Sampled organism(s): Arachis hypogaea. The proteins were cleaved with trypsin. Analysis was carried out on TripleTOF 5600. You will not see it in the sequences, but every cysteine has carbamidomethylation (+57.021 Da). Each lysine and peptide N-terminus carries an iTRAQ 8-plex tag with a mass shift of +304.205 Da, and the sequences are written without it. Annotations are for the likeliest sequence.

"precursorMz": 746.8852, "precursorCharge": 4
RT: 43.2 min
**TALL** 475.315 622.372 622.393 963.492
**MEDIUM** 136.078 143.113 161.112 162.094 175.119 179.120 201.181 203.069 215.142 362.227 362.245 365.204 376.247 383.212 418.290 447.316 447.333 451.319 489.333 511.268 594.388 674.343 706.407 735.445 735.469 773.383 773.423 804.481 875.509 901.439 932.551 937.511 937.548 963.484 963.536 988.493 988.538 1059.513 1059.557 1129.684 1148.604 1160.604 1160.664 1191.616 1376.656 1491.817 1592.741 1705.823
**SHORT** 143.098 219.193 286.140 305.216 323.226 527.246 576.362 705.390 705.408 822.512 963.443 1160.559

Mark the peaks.
Imm-Y (136.078), y1 (175.119), b1 (362.227), y3-H2O (365.204), y3 (383.212), a2 (447.316), b2 (475.315), y4 (511.268), a3 (594.388), b3 (622.393), y5 (674.343), b4 (735.469), b5-H2O (804.481), b5 (822.512), y16-NH3++ (901.439), b6 (937.548), y8 (988.493), y9 (1059.513), b8-H2O (1148.604), y10 (1160.559), y12 (1376.656), y14 (1592.741), y15 (1705.823)

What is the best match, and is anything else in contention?
1. GLFISDQTLLTDSETASQVYQHAR [secure, 99%]
Further peaks fit a co-eluting peptide: ALSEVAGIDLPYDSVGAVR [z=3] - b2 (489.333), b3 (576.362), b4 (705.408), b6 (875.509), y9 (963.492)